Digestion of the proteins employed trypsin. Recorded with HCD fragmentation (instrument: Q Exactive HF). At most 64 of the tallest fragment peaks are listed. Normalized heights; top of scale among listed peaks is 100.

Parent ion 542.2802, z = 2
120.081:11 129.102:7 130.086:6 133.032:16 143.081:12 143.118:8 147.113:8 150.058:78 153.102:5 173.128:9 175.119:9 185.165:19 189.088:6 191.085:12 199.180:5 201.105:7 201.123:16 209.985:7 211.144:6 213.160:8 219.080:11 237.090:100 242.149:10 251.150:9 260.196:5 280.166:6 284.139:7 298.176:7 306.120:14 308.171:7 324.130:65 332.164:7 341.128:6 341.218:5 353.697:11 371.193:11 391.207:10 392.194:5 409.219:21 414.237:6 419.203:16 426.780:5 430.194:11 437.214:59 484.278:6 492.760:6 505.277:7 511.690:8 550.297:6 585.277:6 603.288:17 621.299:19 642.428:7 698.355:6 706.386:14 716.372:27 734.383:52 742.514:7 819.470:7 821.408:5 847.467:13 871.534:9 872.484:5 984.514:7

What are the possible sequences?
- EGHLPSILSM [0.99]

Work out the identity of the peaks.
150.06 (y1), 173.13 (int. SI-CO), 201.12 (int. SI), 211.14 (int. LP), 219.08 (y2-H2O), 237.09 (y2), 251.15 (int. HL), 280.17 (int. LPS-H2O), 298.18 (int. LPS), 306.12 (b3-H2O), 308.17 (int. GHL), 324.13 (b3), 332.16 (y3-H2O), 409.22 (a4), 419.20 (b4-H2O), 437.21 (b4), 603.29 (b6-H2O), 621.30 (b6), 706.39 (a7), 716.37 (b7-H2O), 734.38 (b7), 819.47 (a8), 847.47 (b8)

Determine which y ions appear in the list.
y1 and y2.